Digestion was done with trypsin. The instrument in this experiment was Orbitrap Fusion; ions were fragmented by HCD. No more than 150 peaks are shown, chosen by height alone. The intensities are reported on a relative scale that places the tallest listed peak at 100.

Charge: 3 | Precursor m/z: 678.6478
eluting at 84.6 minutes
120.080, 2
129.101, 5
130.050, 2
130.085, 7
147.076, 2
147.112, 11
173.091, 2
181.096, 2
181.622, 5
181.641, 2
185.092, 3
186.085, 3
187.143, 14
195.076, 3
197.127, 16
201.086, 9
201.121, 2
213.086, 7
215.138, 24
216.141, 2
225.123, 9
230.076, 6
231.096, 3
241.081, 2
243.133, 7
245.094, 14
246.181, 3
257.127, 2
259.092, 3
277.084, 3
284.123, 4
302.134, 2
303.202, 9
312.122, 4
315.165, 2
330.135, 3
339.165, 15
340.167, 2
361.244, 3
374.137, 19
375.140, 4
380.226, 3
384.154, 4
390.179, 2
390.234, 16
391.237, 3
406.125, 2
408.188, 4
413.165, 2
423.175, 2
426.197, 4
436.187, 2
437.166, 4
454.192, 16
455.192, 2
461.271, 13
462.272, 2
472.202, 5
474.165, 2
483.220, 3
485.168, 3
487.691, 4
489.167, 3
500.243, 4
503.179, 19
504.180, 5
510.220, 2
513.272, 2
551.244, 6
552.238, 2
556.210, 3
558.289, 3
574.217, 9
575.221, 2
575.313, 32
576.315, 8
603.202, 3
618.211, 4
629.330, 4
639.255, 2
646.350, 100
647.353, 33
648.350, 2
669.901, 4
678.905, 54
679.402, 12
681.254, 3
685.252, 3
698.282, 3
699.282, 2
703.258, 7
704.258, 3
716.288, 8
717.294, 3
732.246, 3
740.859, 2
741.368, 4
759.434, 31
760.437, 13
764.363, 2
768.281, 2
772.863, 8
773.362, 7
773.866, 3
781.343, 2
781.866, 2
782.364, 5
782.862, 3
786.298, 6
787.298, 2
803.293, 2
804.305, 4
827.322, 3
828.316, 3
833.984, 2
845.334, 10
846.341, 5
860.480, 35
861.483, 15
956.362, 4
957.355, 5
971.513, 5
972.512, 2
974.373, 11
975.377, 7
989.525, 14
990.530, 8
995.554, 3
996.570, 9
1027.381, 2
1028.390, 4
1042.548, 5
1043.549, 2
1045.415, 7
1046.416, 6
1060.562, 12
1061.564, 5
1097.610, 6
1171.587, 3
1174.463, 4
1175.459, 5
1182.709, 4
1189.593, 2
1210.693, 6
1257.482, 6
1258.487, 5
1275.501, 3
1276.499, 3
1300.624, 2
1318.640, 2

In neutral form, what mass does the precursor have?
That works out to 2032.922 Da: (m/z − 1.00728) × 3.

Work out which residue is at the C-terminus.
K = lysine.

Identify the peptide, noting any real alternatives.
ELNDPM(+15.99)EEAETIANASGVK
Confidence: 99%

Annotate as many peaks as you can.
129.101 is y1-18 | 130.085 is y1-17 | 147.112 is y1 | 173.091 is internal EA-28 | 185.092 is internal DP-28 | 186.085 is internal AN | 201.086 is internal EA | 213.086 is internal DP | 215.138 is a2 | 216.141 is a2 isotope | 225.123 is b2-18 | 230.076 is internal ND | 231.096 is internal ET | 241.081 is internal EE-18 | 243.133 is b2 | 245.094 is internal PM(+15.99) | 246.181 is y2 | 259.092 is internal EE | 277.084 is internal M(+15.99)E | 284.123 is internal AET-18 | 302.134 is internal AET | 303.202 is y3 | 315.165 is y7-17^2+ | 339.165 is b3-18 | 340.167 is b3-18 isotope | 374.137 is internal PM(+15.99)E | 375.140 is internal PM(+15.99)E isotope | 390.234 is y4 | 391.237 is y4 isotope | 406.125 is internal M(+15.99)EE | 454.192 is b4-18 | 455.192 is b4-18 isotope | 461.271 is y5 | 462.272 is y5 isotope | 472.202 is b4 | 474.165 is internal NDPM(+15.99) | 489.167 is internal DPM(+15.99)E | 503.179 is internal PM(+15.99)EE | 504.180 is internal PM(+15.99)EE isotope | 551.244 is b5-18 | 558.289 is y6-17 | 574.217 is internal PM(+15.99)EEA | 575.221 is internal PM(+15.99)EEA isotope | 575.313 is y6 | 576.315 is y6 isotope | 646.350 is y7 | 647.353 is y7 isotope | 698.282 is b6-18 | 699.282 is b6-18 isotope | 703.258 is internal PM(+15.99)EEAE | 704.258 is internal PM(+15.99)EEAE isotope | 716.288 is b6 | 717.294 is b6 isotope | 759.434 is y8 | 760.437 is y8 isotope | 772.863 is y15-18^2+ | 773.362 is y15-18^2+ isotope | 773.866 is y15-18^2+ 2nd isotope | 781.866 is y15^2+ | 827.322 is b7-18 | 845.334 is b7 | 846.341 is b7 isotope | 860.480 is y9 | 861.483 is y9 isotope | 956.362 is b8-18 | 957.355 is b8-17 | 971.513 is y10-18 | 972.512 is y10-18 isotope | 974.373 is b8 | 975.377 is b8 isotope | 989.525 is y10 | 990.530 is y10 isotope | 1028.390 is b9-17 | 1042.548 is y11-18 | 1043.549 is y11-18 isotope | 1045.415 is b9 | 1046.416 is b9 isotope | 1060.562 is y11 | 1061.564 is y11 isotope | 1171.587 is y12-18 | 1174.463 is b10 | 1175.459 is b10 isotope | 1189.593 is y12 | 1257.482 is b11-18 | 1258.487 is b11-18 isotope | 1275.501 is b11 | 1276.499 is b11 isotope | 1300.624 is y13-18 | 1318.640 is y13

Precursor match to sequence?
From the calculated m/z, 678.6492, an error of -2.1 ppm follows.

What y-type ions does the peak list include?
y1, y2, y3, y4, y5, y6, y7, y8, y9, y10, y11, y12, y13 and y15.

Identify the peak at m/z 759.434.
That peak, m/z 759.434, is y8: the last 8 residues (IANASGVK), charge 1+.